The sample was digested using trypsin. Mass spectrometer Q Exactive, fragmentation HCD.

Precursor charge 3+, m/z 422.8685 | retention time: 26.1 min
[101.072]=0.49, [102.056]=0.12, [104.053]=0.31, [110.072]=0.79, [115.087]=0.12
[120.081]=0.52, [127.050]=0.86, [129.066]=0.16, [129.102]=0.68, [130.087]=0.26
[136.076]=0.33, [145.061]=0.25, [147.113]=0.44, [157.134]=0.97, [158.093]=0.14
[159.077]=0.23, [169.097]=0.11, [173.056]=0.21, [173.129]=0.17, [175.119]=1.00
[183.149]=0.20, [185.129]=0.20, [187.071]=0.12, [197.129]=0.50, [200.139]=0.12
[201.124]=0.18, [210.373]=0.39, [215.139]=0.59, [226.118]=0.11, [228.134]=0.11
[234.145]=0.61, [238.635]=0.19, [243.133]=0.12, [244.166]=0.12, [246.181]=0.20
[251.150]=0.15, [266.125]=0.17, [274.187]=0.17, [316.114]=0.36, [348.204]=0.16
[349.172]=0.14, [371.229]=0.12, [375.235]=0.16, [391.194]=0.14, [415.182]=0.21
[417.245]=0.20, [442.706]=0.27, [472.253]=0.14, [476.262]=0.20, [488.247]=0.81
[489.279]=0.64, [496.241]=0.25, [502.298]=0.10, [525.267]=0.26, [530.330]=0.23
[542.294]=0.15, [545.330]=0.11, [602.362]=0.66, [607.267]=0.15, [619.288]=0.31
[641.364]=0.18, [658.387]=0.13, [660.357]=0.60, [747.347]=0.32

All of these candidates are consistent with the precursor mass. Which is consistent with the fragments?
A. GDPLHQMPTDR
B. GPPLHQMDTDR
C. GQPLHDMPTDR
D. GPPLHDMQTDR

Answer A: GDPLHQMPTDR. Compare the matched b and y ions: 7 for A, 2 for B, 4 for C and 2 for D.

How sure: very high, 99%
Peak labels: Imm-Q = 101.072, Imm-M = 104.053, Imm-H = 110.072, a2 = 145.061, y1-NH3 = 158.093, b2 = 173.056, y1 = 175.119, PLH internal = 348.204, y3 = 391.194, y7²⁺ = 442.706, PLHQ internal = 476.262, y4 = 488.247, y5 = 619.288, y6 = 747.347